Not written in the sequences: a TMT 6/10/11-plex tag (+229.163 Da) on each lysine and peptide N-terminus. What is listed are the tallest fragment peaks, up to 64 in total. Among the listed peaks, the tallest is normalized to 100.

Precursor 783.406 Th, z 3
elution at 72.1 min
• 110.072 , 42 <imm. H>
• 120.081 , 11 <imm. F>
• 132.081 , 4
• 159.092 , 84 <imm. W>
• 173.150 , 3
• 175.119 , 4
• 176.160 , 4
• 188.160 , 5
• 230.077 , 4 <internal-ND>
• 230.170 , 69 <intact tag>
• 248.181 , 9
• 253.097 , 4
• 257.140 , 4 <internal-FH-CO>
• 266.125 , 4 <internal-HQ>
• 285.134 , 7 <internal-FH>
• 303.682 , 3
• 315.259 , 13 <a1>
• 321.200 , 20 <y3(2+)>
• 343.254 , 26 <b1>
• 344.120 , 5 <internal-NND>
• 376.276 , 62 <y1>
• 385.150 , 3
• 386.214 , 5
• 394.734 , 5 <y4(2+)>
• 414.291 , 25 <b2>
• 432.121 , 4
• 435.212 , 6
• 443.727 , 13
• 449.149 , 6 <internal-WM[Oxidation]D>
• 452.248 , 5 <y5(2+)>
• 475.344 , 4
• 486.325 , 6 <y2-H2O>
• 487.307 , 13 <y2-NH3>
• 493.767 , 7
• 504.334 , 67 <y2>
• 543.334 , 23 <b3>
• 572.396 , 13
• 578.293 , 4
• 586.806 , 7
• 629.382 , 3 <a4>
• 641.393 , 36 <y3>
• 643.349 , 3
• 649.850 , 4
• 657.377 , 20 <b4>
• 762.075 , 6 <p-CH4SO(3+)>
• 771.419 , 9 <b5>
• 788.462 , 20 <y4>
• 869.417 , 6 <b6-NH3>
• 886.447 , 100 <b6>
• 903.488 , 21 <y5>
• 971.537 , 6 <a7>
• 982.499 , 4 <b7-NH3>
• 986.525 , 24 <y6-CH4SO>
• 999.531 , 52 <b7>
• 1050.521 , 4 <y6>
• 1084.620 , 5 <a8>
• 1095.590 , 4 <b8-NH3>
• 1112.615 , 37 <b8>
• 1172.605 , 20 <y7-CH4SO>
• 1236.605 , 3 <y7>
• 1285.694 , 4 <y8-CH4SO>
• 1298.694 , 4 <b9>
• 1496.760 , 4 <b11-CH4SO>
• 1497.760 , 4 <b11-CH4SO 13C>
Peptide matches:
* IAENNDLLWM[Oxidation]DFHQK - confident
PTMs: oxidation on M10; Formula: C100[13C]8H164N24[15N]2O30S; Share of listed intensity explained: 89%; Taxon: Equus caballus

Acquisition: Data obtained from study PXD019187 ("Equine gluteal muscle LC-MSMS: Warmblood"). The sample was taken from Equus caballus. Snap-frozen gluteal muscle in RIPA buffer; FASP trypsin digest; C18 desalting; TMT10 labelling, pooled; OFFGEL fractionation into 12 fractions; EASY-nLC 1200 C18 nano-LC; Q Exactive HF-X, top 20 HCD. Sample conditions: strain: Warmblood; material: gluteus medius muscle; mixed groups: myofibrillar myopathy and control horses in one TMT10 set; extract: RIPA buffer protein extract, tryptic peptides. Protein digestion was performed with trypsin.